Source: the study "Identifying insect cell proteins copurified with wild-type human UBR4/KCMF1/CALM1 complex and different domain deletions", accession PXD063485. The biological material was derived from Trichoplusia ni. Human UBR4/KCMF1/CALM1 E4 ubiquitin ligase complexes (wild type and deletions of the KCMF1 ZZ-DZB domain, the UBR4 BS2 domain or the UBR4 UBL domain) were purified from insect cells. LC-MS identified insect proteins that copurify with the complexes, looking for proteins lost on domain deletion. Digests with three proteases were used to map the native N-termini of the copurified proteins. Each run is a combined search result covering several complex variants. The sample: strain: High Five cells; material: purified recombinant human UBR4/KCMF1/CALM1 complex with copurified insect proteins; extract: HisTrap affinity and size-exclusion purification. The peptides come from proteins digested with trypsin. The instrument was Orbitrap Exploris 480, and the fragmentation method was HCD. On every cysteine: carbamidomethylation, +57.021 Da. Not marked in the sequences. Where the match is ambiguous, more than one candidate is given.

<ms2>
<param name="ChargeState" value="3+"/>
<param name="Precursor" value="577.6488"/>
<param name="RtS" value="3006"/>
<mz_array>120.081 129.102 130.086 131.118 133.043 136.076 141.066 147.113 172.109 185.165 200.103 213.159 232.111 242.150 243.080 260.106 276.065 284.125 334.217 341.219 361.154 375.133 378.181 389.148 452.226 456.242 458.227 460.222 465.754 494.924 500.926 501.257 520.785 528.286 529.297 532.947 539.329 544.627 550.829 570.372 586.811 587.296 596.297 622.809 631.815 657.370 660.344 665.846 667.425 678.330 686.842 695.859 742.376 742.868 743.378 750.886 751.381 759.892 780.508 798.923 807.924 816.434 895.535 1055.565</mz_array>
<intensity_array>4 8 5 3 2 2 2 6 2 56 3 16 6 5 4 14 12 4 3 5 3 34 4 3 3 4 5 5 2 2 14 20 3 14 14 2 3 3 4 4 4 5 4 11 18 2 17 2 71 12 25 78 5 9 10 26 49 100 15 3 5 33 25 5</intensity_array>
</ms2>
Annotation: 147.113: y1 +K, 660.344: y5, 529.297: y8 2+ +RLQ, 586.811: y9 2+ +D, 695.859: y11 2+ +AF, 759.892: y12 2+ +Q, 816.434: y13 2+ +L, 544.627: y13 3+, 213.159: b2 +VL, 341.219: b3 +Q, 129.102: y1-H2O, 130.086: y1-NH3, 520.785: y8-NH3 2+, 750.886: y12-H2O 2+, 751.381: y12-NH3 2+, 807.924: y13-NH3 2+, 185.165: a2, 172.109: QA-CO internal, 200.103: QA internal, 242.150: LQ internal, 120.081: Imm-F
Best match: VLQAFDRLQQRNDK (secure, 99%)
Modifications: none
Formula: C74H123N25O23
Calculated monoisotopic mass: 1729.9224 Da
Matched intensity: 52%
Bond coverage: 7 of 13
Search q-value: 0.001
Source protein: E3 ubiquitin protein ligase (LOC113491748, A0A7E5V8V6)
Position in protein: 152-165
Taxon: Trichoplusia ni
Measured neutral mass: 1729.925 Da
Residues whose order the peaks leave open: A4-F5, R7-Q9, Q10-D13